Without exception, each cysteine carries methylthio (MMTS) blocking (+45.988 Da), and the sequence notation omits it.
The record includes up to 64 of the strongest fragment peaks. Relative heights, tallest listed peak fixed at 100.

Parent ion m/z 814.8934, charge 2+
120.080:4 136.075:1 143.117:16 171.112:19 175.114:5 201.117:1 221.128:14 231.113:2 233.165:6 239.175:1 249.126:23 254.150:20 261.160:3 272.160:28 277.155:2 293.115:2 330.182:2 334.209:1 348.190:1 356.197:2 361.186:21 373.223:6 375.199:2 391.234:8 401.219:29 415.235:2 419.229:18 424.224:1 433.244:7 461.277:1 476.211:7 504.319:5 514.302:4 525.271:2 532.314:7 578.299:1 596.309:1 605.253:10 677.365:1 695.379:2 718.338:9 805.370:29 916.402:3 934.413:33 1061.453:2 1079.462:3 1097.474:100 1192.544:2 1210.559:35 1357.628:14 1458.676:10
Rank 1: AVTFIYESLEDGER
Match confidence: high, 99%
PTMs: none; Elemental formula: C72H109N17O26; Calculated monoisotopic mass: 1627.7730 Da; Precursor mass error: -0.4 ppm; Bonds covered: 10 of 13; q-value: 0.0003; Organism: Heligmosomoides polygyrus; Precursor neutral mass: 1627.772 Da; Residues the ladder does not order: A1-V2, G12-R14
Fragment annotation:
120.080 4 imm F
136.075 1 imm Y
143.117 16 a2
171.112 19 b2
175.114 5 ?
201.117 1 ?
221.128 14 internal TF-CO
231.113 2 internal TF-H2O
233.165 6 internal FI-CO
239.175 1 ?
249.126 23 internal TF
254.150 20 b3-H2O
261.160 3 internal FI
272.160 28 b3
277.155 2 internal IY
293.115 2 internal YE
330.182 2 internal VTF-H2O
334.209 1 ?
348.190 1 internal VTF
356.197 2 ?
361.186 21 y3
373.223 6 ?
375.199 2 ?
391.234 8 a4
401.219 29 b4-H2O
415.235 2 ?
419.229 18 b4
424.224 1 internal FIY
433.244 7 ?
461.277 1 internal VTFI
476.211 7 y4
504.319 5 a5
514.302 4 b5-H2O
525.271 2 internal TFIY
532.314 7 b5
578.299 1 ?
596.309 1 ?
605.253 10 y5
677.365 1 b6-H2O
695.379 2 b6
718.338 9 y6
805.370 29 y7
916.402 3 y8-H2O
934.413 33 y8
1061.453 2 ?
1079.462 3 y9-H2O
1097.474 100 y9
1192.544 2 y10-H2O
1210.559 35 y10
1357.628 14 y11
1458.676 10 y12

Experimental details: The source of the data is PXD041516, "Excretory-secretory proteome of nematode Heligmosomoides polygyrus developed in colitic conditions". Origin (species): Heligmosomoides polygyrus bakeri. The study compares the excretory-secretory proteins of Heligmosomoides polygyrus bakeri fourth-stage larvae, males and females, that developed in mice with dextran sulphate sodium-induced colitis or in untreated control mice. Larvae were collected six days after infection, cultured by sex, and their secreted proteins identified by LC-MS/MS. Enzymatic digestion was performed using trypsin. MS instrument: LTQ Orbitrap Elite.